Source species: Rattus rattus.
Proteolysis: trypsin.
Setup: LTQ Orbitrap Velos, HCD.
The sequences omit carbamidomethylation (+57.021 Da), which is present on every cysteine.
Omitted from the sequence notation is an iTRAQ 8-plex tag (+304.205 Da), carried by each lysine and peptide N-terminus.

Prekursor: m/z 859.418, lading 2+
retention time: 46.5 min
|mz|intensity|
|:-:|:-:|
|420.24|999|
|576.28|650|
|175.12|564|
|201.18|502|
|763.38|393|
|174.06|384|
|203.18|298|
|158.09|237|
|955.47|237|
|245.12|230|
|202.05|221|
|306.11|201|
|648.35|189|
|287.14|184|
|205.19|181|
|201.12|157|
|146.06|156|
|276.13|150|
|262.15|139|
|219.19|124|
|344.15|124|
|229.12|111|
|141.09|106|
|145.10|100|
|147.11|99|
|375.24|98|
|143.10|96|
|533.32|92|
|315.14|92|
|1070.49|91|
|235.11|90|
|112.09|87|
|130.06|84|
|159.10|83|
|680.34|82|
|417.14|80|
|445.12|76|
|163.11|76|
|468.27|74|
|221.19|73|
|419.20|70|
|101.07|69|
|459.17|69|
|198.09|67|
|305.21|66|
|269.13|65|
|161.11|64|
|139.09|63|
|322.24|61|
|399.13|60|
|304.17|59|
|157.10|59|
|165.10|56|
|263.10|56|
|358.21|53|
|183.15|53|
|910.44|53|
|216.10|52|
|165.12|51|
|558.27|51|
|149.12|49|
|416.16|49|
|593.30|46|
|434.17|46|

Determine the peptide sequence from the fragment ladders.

The neutral mass of the precursor (m/z 859.418, 2+) is 1716.821 Da.

The y series is read from the C-terminus and starts from water plus a proton (19.018):
y1 175.12: +156.10 = R
y2 262.15: +87.03 = S
y3 375.24: +113.09 = L/I
y ion 593.30: +218.06 = a gap that could be A + M(+15.99), or M + S
y ion 680.34: +87.04 = S
y ion 955.47: +275.13 = a gap that could be F + Q
y ion 1070.49: +115.02 = D
Gap between the last y ion and the whole peptide (MH+): 647.34 = an unassigned stretch

The b ions, taken from the N-terminus, build up from a proton (1.007):
b1 420.24: +419.23 = D with the terminal +304.21
b2 533.32: +113.08 = L/I
b3 648.35: +115.03 = D
b4 763.38: +115.03 = D
b5 910.44: +147.06 = F

From b 910.44, y 680.34 and the neutral mass: 128.06 = Q

Result: DLDDFQS(218.06 Da)LSR, incomplete where a mass is shown. Each L may be isoleucine.

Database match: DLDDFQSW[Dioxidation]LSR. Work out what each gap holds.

W[Dioxidation] accounts for the 218.06 gap (calc. 218.069).
Whole peptide: calculated 1716.826 Da, measured 1716.821.

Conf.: probable
Peak labels: 101.07 is imm Q; 112.09 is imm R-NH3; 158.09 is y1-NH3; 175.12 is y1; 198.09 is internal QS-H2O; 201.12 is internal LS; 216.10 is internal QS; 229.12 is internal LD; 235.11 is internal DF-CO; 245.12 is y2-NH3; 262.15 is y2; 263.10 is internal DF; 276.13 is internal FQ; 305.21 is whole tag; 306.11 is internal SW[Dioxidation]; 344.15 is internal LDD; 358.21 is y3-NH3; 375.24 is y3; 416.16 is internal QSW[Dioxidation]-H2O; 419.20 is internal SW[Dioxidation]L; 420.24 is b1; 434.17 is internal QSW[Dioxidation]; 533.32 is b2; 576.28 is y4-NH3; 593.30 is y4; 648.35 is b3; 680.34 is y5; 763.38 is b4; 910.44 is b5; 955.47 is y7; 1070.49 is y8